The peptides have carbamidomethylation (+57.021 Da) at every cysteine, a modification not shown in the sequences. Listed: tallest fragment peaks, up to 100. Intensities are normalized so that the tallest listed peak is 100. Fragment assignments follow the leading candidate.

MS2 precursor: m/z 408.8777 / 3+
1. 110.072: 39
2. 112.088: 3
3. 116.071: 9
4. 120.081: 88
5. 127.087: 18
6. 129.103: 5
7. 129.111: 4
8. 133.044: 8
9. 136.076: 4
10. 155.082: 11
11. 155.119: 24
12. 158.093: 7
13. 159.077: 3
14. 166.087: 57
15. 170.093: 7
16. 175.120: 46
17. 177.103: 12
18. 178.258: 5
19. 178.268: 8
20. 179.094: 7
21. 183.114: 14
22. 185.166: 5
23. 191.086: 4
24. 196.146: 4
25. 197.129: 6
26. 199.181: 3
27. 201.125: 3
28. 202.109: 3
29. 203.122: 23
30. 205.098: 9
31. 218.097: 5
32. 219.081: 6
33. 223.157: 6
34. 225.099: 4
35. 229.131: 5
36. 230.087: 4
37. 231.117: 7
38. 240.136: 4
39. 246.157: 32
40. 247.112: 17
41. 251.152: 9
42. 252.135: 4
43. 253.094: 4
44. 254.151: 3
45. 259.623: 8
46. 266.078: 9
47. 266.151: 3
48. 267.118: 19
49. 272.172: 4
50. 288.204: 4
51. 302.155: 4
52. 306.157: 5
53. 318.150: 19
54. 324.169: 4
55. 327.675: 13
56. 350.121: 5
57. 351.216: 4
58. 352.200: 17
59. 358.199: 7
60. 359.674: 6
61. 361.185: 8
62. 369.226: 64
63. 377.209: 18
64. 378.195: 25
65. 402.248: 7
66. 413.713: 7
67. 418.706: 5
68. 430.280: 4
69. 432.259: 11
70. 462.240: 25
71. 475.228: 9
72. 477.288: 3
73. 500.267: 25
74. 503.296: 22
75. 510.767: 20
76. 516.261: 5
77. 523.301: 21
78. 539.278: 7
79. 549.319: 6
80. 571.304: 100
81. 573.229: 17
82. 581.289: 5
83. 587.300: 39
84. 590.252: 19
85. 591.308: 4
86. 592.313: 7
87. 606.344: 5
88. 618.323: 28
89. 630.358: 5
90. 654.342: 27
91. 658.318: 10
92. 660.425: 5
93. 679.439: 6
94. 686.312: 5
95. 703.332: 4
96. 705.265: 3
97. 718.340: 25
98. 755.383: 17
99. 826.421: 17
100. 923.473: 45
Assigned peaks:
- 175.12: y(1) +R
- 246.16: y(2) +A
- 432.26: y(4) +SV
- 503.30: y(5) +A
- 618.32: y(6) +D
- 755.38: y(7) +H
- 378.20: y(7)^2
- 826.42: y(8) +A
- 413.71: y(8)^2
- 923.47: y(9) +P
- 462.24: y(9)^2
- 510.77: y(10)^2 +P
- 539.28: y(11)^2 +G
- 205.10: b(2) +FG
- 302.16: b(3) +P
- 158.09: y(1)-NH3
- 229.13: y(2)-NH3
- 177.10: a(2)
- 252.14: int GPP
- 266.15: int PPA
- 306.16: int PAH
- 110.07: Imm-H
- 112.09: Imm-R-NH3
- 120.08: Imm-F
Sequence: FGPPAHDASVAR (very strong)
Mods: none
Molecular formula: C54H81N17O16
Theoretical neutral mass: 1223.6047 Da
Mass error: +5.3 ppm
Bonds covered: 10 of 11
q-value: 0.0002
Taxon: Rhizobium etli
Probable second peptide in the scan: VM[+15.9949]AMPPR, charge 2, m/z 409.21; its peaks: b(2) 247.11, y(2) 272.17, b(3) 318.15, y(3) 369.23, y(4) 500.27, y(5) 571.30, y(6) 718.34

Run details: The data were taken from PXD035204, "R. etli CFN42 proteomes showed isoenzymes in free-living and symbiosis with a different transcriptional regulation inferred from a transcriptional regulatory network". Source species: Rhizobium etli CFN 42. Sample conditions: strain: CFN42; material: bacteroids from root nodules; setting: symbiosis with Phaseolus vulgaris; time: 18 days post-inoculation. Proteins were subjected to digestion with trypsin. Tandem mass spectra were obtained on LTQ by means of HCD fragmentation.